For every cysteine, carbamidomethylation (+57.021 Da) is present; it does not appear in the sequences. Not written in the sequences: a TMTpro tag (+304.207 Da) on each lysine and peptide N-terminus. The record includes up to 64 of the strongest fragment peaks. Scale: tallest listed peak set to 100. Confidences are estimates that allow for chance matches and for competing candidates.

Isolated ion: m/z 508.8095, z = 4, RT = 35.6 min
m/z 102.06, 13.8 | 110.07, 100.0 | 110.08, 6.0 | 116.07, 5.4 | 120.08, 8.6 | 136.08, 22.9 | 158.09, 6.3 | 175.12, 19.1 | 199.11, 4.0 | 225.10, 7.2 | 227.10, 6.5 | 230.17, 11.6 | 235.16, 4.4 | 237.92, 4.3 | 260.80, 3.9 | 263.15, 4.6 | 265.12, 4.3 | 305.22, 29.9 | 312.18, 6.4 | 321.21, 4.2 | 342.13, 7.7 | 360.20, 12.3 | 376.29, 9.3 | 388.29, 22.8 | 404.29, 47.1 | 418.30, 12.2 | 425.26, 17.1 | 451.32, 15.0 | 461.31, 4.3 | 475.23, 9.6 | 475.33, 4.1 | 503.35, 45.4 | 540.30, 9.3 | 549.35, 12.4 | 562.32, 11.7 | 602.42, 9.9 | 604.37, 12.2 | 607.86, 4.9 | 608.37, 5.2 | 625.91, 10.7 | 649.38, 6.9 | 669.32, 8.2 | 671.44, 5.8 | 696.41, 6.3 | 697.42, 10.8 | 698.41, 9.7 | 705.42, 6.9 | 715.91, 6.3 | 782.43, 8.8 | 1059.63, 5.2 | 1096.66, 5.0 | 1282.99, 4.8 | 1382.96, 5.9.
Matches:
* VVVSEKLEDLHR (very high)
Mods: only the fixed ones | Chemical formula: C78[13C]14H156N20[15N]4O26 | Calculated mass: 2031.1974 Da | Mass error: +5.7 ppm | Matched intensity: 55% | Bond coverage: 9 of 11 | Source protein: Spectrin beta chain (Sptbn2, Q68FG2) | Order not shown by the fragments: S4-E5, L7-E8
Assigned peaks: 102.06: imm(E); 110.07: imm(H); 158.09: y1-NH3; 175.12: y1; 305.22: cleaved tag; 312.18: y2; 376.29: a1; 404.29: b1; 425.26: y3; 503.35: b2; 540.30: y4; 602.42: b3; 607.86: y7++; 608.37: y7++ isotope; 625.91: b6++; 671.44: b4-H2O; 715.91: y9++; 782.43: y6

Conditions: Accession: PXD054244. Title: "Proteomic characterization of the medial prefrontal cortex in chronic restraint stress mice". Organism of origin: Mus musculus. The proteins underwent trypsin digestion. Mass spectrometer used: Orbitrap Fusion Lumos.